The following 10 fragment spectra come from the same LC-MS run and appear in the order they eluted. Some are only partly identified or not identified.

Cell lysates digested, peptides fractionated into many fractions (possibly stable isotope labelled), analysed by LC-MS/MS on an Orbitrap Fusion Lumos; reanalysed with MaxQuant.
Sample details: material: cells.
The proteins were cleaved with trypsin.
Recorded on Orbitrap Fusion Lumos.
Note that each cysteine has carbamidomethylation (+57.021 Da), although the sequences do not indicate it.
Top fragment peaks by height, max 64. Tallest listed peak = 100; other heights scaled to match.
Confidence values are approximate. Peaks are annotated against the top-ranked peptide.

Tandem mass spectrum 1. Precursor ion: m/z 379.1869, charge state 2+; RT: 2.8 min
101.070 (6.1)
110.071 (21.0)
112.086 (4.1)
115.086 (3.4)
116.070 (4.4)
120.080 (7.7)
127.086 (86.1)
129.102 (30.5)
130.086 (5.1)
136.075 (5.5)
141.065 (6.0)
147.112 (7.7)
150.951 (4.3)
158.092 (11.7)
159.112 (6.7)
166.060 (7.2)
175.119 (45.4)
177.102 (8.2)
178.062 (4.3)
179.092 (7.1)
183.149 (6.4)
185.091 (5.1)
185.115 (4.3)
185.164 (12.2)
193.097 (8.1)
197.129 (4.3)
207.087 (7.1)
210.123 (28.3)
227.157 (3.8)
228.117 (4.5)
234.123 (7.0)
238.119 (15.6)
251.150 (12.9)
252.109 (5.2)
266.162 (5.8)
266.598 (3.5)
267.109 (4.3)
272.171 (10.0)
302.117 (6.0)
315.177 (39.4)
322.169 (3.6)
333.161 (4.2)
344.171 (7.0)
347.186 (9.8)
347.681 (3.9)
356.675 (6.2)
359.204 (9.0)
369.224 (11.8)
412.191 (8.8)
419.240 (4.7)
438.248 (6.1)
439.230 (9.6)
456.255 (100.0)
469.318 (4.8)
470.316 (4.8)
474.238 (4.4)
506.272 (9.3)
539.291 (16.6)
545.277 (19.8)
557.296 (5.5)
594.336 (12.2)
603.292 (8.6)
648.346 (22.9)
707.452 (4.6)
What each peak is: 175.119 y1, 272.171 y2, 359.204 y3, 456.255 y4, 302.117 b3, 158.092 y1-NH3, 438.248 y4-H2O, 439.230 y4-NH3, 112.086 R-NH3 immonium
Peptide call: [Acetyl]-MAGPSPR
Confidence: 0.50
Alternatives: other, probability 0.50
Neutral mass: 756.359 Da

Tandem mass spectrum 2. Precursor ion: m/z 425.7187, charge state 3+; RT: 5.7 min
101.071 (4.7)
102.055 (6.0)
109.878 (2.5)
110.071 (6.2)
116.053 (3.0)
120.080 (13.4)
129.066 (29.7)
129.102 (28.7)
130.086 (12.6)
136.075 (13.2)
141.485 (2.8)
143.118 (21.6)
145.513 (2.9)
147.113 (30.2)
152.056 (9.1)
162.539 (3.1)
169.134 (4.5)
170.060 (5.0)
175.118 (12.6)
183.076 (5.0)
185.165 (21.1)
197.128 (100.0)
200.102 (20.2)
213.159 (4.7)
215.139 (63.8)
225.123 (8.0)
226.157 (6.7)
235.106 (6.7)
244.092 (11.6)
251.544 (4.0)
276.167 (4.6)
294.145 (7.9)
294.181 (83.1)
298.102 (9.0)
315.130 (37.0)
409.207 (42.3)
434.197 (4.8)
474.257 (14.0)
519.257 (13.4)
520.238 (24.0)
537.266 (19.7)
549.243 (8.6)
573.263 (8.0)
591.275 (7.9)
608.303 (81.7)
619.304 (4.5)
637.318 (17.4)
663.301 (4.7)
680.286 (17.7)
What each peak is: -
Peptide call: unassigned
Neutral mass: 1274.134 Da

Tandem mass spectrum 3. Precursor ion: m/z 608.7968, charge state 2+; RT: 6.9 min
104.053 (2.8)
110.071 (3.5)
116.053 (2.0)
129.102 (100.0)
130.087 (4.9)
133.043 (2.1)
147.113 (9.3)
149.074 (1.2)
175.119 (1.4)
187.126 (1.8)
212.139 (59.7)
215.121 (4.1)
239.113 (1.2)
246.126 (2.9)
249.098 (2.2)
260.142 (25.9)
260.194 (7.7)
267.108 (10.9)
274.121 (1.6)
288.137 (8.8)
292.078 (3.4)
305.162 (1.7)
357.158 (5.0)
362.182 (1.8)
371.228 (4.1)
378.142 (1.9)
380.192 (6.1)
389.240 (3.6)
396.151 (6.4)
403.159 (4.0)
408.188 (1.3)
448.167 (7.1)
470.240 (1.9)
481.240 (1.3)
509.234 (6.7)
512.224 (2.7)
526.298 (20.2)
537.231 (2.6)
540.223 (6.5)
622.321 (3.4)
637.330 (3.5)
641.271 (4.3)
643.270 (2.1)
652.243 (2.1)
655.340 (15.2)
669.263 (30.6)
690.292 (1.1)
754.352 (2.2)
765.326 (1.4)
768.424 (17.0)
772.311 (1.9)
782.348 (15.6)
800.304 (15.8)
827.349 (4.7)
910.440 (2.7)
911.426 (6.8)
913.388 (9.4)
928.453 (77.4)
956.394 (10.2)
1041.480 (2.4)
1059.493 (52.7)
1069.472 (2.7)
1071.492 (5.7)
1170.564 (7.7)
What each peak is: -
Peptide call: none found
Neutral mass: 1215.579 Da

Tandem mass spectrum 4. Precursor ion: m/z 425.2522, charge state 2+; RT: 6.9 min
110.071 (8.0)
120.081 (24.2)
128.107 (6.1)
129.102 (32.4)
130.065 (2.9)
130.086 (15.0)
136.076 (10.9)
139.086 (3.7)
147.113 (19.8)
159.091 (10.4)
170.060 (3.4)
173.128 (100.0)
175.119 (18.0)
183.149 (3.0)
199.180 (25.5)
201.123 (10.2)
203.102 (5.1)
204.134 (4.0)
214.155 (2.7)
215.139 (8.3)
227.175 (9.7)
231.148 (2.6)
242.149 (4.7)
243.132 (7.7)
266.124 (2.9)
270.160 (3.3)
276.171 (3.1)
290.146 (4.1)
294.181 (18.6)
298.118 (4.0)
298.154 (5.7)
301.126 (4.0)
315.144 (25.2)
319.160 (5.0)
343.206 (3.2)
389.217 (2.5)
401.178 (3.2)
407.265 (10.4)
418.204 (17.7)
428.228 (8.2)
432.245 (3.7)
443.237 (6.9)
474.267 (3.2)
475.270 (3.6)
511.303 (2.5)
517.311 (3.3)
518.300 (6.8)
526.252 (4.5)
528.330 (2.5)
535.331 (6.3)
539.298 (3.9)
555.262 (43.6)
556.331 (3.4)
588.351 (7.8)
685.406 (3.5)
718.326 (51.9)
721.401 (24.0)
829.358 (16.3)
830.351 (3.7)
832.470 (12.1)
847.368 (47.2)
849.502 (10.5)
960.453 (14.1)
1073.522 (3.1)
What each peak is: -
Peptide call: unidentified
Neutral mass: 848.490 Da
Several fragments fit a peptide of similar m/z: SIILEYHQDR (3+, m/z 425.22): 175.119 y1, 201.123 b2, 290.146 y2, 418.204 y3, 555.262 y4, 556.331 b5, 718.326 y5, 847.368 y6, 960.453 y7

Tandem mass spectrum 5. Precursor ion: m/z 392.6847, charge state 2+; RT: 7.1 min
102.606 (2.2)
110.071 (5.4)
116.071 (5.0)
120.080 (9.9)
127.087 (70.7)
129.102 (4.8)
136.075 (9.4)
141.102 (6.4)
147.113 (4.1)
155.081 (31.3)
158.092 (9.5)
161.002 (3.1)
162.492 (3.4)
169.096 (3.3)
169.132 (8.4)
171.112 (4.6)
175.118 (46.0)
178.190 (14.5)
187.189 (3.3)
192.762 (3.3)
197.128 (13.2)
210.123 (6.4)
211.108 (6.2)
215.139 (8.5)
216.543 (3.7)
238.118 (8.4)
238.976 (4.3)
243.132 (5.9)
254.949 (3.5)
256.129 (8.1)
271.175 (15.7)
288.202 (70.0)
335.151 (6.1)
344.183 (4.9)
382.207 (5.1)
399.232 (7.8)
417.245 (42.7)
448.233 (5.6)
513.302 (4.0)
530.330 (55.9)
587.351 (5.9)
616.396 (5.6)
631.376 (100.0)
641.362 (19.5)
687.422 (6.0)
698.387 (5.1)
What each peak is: -
Peptide call: no reliable match
Neutral mass: 783.355 Da

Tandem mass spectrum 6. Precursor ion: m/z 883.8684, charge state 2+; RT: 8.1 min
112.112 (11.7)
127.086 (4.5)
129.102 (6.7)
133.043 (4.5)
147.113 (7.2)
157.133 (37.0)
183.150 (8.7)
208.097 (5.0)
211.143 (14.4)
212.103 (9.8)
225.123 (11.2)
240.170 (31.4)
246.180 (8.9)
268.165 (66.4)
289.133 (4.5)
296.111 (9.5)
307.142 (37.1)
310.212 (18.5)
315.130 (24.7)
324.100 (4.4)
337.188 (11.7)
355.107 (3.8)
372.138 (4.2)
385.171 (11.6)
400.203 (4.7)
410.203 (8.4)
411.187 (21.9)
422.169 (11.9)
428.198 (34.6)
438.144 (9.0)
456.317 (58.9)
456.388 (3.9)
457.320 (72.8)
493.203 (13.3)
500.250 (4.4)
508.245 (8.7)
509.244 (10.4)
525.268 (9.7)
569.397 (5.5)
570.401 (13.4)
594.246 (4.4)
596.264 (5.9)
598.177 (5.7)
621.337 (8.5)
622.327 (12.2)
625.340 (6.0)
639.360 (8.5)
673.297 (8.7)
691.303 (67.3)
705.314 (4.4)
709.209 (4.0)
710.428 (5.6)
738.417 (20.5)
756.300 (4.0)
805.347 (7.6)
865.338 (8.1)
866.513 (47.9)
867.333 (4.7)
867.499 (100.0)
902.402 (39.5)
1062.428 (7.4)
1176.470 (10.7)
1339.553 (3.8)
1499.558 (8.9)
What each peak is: -
Peptide call: unidentified
Neutral mass: 1765.722 Da

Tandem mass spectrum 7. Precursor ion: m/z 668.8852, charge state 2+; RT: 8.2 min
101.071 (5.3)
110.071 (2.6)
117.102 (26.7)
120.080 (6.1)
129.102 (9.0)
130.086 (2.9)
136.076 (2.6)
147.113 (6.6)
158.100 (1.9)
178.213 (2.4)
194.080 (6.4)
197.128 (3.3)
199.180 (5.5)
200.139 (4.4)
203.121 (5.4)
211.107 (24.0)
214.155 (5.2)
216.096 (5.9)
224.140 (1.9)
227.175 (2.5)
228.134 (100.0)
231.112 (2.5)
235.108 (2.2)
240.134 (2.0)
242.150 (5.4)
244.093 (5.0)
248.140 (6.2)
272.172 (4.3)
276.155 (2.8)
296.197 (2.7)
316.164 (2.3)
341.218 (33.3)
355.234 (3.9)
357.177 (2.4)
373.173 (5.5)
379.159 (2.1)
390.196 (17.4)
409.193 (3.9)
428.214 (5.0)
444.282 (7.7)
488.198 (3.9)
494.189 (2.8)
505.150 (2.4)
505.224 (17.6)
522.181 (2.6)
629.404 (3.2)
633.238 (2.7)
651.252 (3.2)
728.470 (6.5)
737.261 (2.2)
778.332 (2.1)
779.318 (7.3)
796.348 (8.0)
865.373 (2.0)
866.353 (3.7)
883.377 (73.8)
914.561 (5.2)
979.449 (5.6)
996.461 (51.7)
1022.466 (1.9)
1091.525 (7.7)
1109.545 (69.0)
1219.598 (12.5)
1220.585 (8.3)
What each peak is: -
Peptide call: unidentified
Neutral mass: 1335.756 Da

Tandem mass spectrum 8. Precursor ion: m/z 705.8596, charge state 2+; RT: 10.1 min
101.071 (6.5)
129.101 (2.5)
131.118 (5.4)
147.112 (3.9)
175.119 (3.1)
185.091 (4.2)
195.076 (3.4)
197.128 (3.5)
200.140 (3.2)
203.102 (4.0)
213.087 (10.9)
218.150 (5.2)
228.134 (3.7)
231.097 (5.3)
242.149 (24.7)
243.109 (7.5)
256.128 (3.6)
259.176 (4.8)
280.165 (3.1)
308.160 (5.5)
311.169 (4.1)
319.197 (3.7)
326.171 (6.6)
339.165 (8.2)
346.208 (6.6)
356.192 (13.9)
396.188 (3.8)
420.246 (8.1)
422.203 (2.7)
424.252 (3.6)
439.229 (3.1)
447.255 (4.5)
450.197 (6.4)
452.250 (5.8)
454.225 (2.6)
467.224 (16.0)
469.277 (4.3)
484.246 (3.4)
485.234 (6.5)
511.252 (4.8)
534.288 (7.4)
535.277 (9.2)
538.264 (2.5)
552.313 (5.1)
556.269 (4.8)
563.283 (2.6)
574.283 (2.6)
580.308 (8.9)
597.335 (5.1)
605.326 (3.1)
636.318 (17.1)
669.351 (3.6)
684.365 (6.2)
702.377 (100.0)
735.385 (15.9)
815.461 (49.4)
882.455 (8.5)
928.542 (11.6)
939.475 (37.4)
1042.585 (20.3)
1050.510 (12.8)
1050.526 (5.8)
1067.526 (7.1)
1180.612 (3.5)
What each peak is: -
Peptide call: no confident match
Neutral mass: 1409.705 Da

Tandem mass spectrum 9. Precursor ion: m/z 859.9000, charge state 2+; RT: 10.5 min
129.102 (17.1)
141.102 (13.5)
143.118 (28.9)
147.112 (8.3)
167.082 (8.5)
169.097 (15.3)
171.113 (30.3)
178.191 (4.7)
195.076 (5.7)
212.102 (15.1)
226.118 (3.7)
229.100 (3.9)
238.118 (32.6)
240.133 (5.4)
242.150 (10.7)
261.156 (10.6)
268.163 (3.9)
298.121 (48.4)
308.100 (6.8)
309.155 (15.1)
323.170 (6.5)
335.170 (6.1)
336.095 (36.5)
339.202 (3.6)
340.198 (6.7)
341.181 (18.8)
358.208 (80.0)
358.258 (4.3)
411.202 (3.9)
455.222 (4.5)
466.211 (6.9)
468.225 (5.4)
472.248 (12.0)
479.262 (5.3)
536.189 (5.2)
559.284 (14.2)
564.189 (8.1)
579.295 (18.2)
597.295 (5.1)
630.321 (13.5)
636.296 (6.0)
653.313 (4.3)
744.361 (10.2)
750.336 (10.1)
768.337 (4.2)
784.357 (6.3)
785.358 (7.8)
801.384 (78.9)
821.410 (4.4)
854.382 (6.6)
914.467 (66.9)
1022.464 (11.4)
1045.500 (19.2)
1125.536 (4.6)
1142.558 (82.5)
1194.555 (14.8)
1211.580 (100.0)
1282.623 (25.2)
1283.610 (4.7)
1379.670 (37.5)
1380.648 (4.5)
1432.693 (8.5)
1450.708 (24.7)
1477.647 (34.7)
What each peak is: -
Peptide call: no reliable match
Neutral mass: 1717.785 Da

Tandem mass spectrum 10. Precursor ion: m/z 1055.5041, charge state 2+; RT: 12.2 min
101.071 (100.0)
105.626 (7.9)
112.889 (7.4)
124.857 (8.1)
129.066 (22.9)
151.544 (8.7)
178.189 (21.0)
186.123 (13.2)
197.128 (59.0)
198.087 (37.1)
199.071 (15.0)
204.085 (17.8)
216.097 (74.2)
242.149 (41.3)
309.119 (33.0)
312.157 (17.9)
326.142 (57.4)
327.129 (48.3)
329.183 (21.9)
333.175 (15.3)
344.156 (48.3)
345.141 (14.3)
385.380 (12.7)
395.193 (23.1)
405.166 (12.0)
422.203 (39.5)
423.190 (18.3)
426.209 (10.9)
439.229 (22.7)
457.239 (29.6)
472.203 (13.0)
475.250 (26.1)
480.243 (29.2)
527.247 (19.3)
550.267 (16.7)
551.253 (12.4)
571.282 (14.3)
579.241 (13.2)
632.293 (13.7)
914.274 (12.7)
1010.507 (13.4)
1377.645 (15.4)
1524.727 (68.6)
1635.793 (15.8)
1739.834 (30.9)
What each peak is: -
Peptide call: no confident match
Neutral mass: 2108.994 Da